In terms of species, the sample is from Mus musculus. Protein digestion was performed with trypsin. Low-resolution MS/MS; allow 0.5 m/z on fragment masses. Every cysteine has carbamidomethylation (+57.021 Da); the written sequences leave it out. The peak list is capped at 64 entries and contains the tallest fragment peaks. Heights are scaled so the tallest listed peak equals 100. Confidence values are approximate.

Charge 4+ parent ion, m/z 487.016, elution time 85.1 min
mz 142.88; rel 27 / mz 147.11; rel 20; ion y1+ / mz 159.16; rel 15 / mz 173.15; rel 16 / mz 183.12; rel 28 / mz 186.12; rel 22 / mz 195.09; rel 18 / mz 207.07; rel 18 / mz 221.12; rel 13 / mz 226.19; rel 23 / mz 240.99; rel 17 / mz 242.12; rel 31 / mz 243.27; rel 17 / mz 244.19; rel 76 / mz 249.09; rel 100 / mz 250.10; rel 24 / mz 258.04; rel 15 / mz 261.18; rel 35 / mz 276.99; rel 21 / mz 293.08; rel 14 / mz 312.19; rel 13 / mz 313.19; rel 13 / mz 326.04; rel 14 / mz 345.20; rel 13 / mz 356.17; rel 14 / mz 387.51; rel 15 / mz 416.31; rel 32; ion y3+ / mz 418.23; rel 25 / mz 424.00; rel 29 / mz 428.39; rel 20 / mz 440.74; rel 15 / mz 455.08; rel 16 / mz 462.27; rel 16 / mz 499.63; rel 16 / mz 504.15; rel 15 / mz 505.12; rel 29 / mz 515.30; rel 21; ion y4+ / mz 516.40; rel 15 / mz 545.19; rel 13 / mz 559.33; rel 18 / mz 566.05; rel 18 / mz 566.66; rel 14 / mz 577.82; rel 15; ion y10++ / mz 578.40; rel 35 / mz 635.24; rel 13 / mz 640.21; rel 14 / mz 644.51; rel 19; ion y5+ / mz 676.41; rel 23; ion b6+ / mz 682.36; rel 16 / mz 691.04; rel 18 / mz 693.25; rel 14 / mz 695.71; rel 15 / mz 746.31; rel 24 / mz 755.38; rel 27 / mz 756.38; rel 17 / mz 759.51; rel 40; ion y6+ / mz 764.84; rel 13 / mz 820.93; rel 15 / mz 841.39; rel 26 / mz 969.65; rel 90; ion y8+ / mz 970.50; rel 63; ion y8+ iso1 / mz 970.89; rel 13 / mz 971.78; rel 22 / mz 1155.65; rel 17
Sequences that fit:
1. AAYLQEN(+0.98)GKPLDEVLRK (confidence 0.90)
Mods: deamidation on N7; Calculated mass: 1944.0316 Da; Matched intensity: 22%; Taxon: Mus musculus